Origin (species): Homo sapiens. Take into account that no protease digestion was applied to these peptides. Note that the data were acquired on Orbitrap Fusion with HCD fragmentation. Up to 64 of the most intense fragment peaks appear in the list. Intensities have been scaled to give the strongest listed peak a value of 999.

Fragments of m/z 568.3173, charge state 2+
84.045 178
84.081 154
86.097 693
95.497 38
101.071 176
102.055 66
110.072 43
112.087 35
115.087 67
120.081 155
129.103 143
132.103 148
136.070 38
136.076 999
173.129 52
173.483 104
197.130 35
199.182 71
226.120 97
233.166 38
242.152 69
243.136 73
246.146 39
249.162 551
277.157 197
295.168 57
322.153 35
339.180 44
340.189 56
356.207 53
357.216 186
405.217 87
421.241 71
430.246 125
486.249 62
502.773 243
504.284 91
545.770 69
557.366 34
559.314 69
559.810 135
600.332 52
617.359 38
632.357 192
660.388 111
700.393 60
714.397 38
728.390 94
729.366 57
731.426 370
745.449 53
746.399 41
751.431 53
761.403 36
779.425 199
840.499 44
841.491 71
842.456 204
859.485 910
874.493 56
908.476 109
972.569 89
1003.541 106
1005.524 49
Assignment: YLQARFPQL - 99%
PTMs: none
Mass error: +1.3 ppm
Intensity explained: 76%
Cleavages seen: 7 of 8
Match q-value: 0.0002
Interpreted peaks: 84.045 (imm Q-NH3), 86.097 (imm L/I), 101.071 (imm Q), 112.087 (imm R-NH3), 120.081 (imm F), 132.103 (y1), 136.076 (imm Y), 226.120 (internal-PQ), 242.152 (y2-H2O), 243.136 (y2-NH3), 249.162 (a2), 277.157 (b2), 340.189 (y3-NH3), 356.207 (internal-QAR), 357.216 (y3), 405.217 (b3), 430.246 (y7^2), 502.773 (b8^2), 504.284 (y4), 559.314 (p-H2O^2), 559.810 (p-NH3^2), 632.357 (b5), 660.388 (y5), 714.397 (y6-NH3), 731.426 (y6), 751.431 (a6), 779.425 (b6), 842.456 (y7-NH3), 859.485 (y7), 972.569 (y8)